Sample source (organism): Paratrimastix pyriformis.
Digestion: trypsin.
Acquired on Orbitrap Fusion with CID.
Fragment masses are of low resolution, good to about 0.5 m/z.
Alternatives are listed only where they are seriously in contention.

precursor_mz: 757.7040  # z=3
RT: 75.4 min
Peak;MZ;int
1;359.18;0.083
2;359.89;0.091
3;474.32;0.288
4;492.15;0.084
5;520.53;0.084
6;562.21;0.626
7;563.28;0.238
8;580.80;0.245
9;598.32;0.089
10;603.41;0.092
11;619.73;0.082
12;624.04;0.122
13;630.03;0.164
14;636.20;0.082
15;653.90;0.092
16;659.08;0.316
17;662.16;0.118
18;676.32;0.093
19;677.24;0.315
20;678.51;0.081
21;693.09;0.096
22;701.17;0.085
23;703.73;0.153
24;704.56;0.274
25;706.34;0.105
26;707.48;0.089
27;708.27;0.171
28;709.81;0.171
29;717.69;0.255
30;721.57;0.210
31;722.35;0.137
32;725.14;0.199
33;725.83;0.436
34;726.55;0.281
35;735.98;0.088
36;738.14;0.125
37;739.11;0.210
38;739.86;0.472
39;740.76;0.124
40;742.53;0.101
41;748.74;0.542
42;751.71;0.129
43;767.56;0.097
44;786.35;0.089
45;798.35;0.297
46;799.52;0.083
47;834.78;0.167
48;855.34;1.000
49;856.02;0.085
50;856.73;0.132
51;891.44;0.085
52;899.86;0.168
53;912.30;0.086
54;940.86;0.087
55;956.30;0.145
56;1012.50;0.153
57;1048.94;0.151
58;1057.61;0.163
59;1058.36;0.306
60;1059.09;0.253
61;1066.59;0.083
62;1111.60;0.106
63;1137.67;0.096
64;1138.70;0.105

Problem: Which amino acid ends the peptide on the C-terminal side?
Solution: Arginine, R.

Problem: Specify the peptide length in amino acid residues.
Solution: Number of residues: 16.

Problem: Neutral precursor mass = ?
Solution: Result 2270.090 Da; calc: (m/z − 1.00728) × 3.

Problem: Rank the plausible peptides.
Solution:
1) [TMT6plex]-EDEK[TMT6plex]AEVGYDDIGGC[Carbamidomethyl]R	very high, 99%

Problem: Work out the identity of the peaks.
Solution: b1+ 359.18, b2+ 474.32, y5+ 562.21, y5+ M+1 563.28, b6++ 580.80, b3+ 603.41, b8++ 659.08, y6+ 677.24, y13++ 834.78, b11++ 855.34, y9+ 1012.50, b15++ 1048.94, y10+ 1111.60

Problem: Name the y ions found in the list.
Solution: y5, y6, y9, y10 and y13.

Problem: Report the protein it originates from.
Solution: Cell division control protein 48 E (PAPYR_6990, A0ABQ8UE22), residues 261 to 276.

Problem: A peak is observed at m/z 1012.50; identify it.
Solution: At m/z 1012.50 the ion is y9+, which denotes the last 9 residues (GYDDIGGCR), charge 1+.

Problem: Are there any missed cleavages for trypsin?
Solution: n = 1; after K4.